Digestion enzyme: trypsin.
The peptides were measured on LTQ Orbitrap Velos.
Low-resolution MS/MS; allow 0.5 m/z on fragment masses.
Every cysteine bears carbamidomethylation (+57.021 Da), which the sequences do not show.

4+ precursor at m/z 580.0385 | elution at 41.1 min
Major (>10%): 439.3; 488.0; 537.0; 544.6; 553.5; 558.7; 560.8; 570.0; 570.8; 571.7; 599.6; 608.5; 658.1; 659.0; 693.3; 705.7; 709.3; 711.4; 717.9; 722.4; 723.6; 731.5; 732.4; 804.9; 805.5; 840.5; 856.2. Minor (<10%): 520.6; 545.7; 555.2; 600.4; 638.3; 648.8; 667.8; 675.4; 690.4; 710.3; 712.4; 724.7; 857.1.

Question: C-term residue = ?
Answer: Lysine (K)

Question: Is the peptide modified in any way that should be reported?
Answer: No modification to report.

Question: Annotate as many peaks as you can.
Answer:
| m/z | ion |
|---|---|
| 608.5 | y9²⁺ |
| 638.3 | b6 |
| 658.1 | y10²⁺ |
| 709.3 | b7 |
| 710.3 | b7 M+1 |
| 711.4 | y17³⁺ |
| 731.5 | y11²⁺ |
| 804.9 | y12²⁺ |
| 840.5 | y13²⁺ |
| 856.2 | b8 |

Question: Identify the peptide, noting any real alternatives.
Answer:
1) GKMSAYAFFVQTCREEHKK (near certain)

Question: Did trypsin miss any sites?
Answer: The missed-cleavage count is 3, with no cut after K2, R14 and K18.

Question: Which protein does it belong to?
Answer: High mobility group protein B3 (HMGB3, O15347), residues 11 to 29.

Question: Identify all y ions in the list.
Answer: y9, y10, y11, y12, y13 and y17.